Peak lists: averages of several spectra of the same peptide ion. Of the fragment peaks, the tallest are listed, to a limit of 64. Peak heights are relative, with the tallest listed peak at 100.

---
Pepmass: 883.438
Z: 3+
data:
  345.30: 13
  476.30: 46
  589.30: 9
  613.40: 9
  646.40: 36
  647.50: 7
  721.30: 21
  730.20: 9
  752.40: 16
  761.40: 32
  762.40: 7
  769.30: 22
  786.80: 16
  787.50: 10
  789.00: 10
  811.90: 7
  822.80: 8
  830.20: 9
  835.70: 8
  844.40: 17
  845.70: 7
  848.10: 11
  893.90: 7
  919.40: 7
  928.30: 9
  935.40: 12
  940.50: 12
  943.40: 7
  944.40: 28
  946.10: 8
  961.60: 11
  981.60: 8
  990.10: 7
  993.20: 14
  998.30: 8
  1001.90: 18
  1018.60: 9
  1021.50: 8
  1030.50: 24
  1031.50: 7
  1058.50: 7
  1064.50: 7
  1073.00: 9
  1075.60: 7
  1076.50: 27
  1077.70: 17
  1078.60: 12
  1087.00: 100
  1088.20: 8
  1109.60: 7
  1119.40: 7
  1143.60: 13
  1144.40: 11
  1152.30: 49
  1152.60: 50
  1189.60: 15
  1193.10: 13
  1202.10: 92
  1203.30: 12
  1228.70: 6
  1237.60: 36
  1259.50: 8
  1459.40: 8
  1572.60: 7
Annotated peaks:
345.30: y3
476.30: y4
589.30: y5
613.40: b5
646.40: y6
647.50: y6 isotope
721.30: b13-H2O 2+
730.20: b13 2+
752.40: b7-NH3
761.40: y7
762.40: y7 isotope
769.30: b7
786.80: b14 2+
844.40: b15 2+ or y8-H2O
893.90: b16 2+
935.40: b17-H2O 2+
940.50: y17 2+
944.40: b17 2+ or y9-NH3
961.60: y9
990.10: y18 2+
993.20: b18-H2O 2+
1001.90: b18 2+
1018.60: y19 2+
1021.50: b19-H2O 2+
1030.50: b19 2+
1058.50: y10-H2O
1076.50: y10
1077.70: y10 isotope
1087.00: b20 2+
1143.60: b21-H2O 2+
1152.60: b21 2+
1189.60: y11
1193.10: b22-H2O 2+
1202.10: b22 2+
1228.70: b23-H2O 2+
1237.60: b23 2+
1259.50: b11
Match: IENQQGVNNFDSILDVTDGIMVAR, 99%
Modifications: none
Calculated monoisotopic mass: 2647.2912 Da
Matched intensity: 75%
Residues the ladder does not order: I1-Q5, N8-D11, S12-I13

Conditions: Sample origin: Schizosaccharomyces pombe. Fragmentation mode: CID. Fragment masses are of low resolution, good to about 0.5 m/z.